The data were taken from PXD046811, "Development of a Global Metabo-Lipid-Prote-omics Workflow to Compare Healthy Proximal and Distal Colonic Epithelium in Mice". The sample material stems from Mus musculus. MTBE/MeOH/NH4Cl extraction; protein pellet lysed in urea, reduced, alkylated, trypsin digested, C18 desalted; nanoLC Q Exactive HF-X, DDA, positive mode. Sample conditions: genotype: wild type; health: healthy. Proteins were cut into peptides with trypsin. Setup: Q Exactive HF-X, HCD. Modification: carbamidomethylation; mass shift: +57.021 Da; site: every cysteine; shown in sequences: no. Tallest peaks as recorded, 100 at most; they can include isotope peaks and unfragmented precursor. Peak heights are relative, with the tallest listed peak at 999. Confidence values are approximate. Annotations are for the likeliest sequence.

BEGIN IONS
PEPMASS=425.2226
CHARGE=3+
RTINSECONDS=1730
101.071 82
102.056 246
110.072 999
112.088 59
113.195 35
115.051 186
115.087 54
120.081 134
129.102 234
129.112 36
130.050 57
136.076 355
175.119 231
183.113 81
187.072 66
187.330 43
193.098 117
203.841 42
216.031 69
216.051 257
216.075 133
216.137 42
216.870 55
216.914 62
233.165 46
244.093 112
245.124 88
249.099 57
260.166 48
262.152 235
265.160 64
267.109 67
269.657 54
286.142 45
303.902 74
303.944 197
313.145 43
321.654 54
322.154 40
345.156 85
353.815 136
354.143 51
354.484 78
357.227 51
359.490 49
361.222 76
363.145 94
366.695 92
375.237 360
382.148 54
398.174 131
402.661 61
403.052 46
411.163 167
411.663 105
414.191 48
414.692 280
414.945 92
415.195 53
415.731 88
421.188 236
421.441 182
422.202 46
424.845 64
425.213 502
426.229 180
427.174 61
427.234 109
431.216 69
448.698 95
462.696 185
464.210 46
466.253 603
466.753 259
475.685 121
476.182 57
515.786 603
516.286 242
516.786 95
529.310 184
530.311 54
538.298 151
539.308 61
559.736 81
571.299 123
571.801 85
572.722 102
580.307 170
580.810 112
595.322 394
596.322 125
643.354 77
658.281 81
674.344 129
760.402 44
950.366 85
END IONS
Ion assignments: [(175.119, "y1"), (262.152, "y2"), (361.222, "y3"), (674.344, "y6"), (415.731, "y7++"), (466.253, "y8++"), (515.786, "y9++"), (580.307, "y10++"), (115.051, "b2"), (244.093, "b3"), (245.124, "y2-NH3"), (571.299, "y10-H2O++"), (286.142, "internal GEV"), (357.227, "internal VTR"), (102.056, "imm. E"), (112.088, "imm. R-NH3"), (466.753, "y8++ 13C"), (516.286, "y9++ 13C"), (516.786, "y9++ 13C2"), (571.801, "y10-H2O++ 13C"), (580.810, "y10++ 13C")]
Proposed peptide: GGEVTRPSEVSR
Match probability: 99%
Mods: none; Calculated monoisotopic mass: 1272.6422 Da; Precursor error: +2.9 ppm; Bond coverage: 8 of 11; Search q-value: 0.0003; Organism: Mus musculus; Order not shown by the fragments: P7-E9